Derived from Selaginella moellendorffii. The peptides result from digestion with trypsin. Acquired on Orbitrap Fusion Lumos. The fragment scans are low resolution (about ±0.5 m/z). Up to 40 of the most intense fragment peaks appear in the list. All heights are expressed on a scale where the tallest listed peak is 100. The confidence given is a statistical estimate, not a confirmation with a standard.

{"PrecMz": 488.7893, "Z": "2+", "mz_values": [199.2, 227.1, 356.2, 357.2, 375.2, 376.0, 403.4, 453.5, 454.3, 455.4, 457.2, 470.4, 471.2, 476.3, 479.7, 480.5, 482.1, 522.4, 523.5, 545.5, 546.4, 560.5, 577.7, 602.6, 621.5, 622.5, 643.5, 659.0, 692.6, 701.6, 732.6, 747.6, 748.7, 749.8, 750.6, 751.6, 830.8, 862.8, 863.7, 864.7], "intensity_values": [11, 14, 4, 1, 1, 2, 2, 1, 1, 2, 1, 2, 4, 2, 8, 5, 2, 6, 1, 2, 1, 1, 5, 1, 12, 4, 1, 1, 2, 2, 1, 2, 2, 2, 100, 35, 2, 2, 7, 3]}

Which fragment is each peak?
| m/z | ion |
|---|---|
| 522.4 | y4 |
| 621.5 | y5 +V |
| 750.6 | y6 +E |
| 863.7 | y7 +L |
| 227.1 | b2 +LL |
| 356.2 | b3 +E |
| 455.4 | b4 +V |
| 830.8 | b7 +FVE |
| 199.2 | a2 |
| 479.7 | precursor-H2O 2+ |
| 523.5 | y4 M+1 |
| 622.5 | y5 M+1 |
| 751.6 | y6 M+1 |
| 864.7 | y7 M+1 |

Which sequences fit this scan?
LLEVFVEK
Match probability: 99%
Runners-up: none

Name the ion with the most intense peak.
Assignment for m/z 750.6: y6, i.e. the last 6 residues (EVFVEK), charge 1+.

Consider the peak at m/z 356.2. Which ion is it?
Identity of m/z 356.2: b3 - the first 3 residues (LLE), charge 1+.

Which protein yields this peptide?
DnaJ-like protein (SELMODRAFT_149573, D8RCY9), residues 217 to 224.

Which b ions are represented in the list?
b2, b3, b4 and b7.